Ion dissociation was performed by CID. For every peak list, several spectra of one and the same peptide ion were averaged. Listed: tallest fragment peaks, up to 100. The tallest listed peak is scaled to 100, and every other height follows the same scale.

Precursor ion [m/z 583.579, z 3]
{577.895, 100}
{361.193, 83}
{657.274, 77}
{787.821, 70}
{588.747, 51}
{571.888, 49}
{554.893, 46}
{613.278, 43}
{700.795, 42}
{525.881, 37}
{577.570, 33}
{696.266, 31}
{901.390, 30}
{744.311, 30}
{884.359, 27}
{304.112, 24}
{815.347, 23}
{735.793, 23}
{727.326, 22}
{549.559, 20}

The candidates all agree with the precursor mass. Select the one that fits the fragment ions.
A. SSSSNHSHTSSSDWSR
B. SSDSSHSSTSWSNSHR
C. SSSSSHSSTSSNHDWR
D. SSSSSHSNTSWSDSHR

It is C, SSSSSHSSTSSNHDWR. A count of matched b and y ions gives 3 for A, 1 for B, 9 for C and 5 for D.

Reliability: secure
Annotated peaks: 361.193 (y2+) | 613.278 (y4+) | 727.326 (y5+) | 901.390 (y7+) | 588.747 (y10++) | 657.274 (y11++) | 700.795 (y12++) | 744.311 (y13++) | 787.821 (b15++) | 884.359 (y7-NH3+) | 735.793 (y13-NH3++) | 577.570 (precursor-H2O+++) | 577.895 (precursor-NH3+++)